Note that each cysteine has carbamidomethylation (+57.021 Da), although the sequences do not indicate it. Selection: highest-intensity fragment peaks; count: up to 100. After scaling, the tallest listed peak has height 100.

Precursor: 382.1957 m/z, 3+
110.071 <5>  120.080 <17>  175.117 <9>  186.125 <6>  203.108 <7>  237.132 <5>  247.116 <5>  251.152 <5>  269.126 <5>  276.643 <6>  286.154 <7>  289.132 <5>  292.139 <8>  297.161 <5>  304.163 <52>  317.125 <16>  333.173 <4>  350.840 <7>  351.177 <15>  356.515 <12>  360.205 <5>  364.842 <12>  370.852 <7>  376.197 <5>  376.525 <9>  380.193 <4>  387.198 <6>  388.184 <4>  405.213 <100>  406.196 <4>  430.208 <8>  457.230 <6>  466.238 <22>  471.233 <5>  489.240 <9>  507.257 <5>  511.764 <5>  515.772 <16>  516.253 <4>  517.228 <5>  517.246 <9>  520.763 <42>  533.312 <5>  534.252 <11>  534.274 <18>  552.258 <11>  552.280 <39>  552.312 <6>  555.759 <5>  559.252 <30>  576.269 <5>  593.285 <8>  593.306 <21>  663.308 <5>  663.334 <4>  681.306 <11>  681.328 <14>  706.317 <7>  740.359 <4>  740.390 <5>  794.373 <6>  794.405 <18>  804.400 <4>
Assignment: NVHLEFTER
P(correct): 99%
Alternatives: n/a
PTMs: none; Precursor mass error: -1.7 ppm; Explained intensity: 60%; Cleavages seen: 8 of 8; From protein: LINE-1 type transposase domain-containing protein 1 (L1TD1, Q5T7N2); Residues: 189-197; Taxon: Homo sapiens
What each peak is: y(1) = 175.117, y(2) = 304.163, y(3) = 405.213, y(3)²⁺ = 203.108, y(4) = 552.280, y(4)²⁺ = 276.643, y(5) = 681.328, y(6) = 794.405, y(7)²⁺ = 466.238, y(8)²⁺ = 515.772, b(3) = 351.177, b(5) = 593.306, b(5)²⁺ = 297.161, b(6) = 740.359, y(2)-H2O = 286.154, y(3)-H2O = 387.198, y(3)-NH3 = 388.184, y(4)-H2O = 534.274, y(5)-H2O = 663.308, y(7)-H2O²⁺ = 457.230, y(8)-NH3²⁺ = 507.257, b(3)-H2O = 333.173, b(5)-NH3 = 576.269, a(2) = 186.125, parent-H2O³⁺ = 376.197, parent-NH3³⁺ = 376.525, int(HL) = 251.152, int(HLE) = 380.193, imm H = 110.071, imm F = 120.080

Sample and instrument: This sample is of Homo sapiens origin. Conditions of this sample: material: induced pluripotent stem cells; strain: 32R1-P32. Peptides were generated by digestion with trypsin. Spectra from TripleTOF 5600.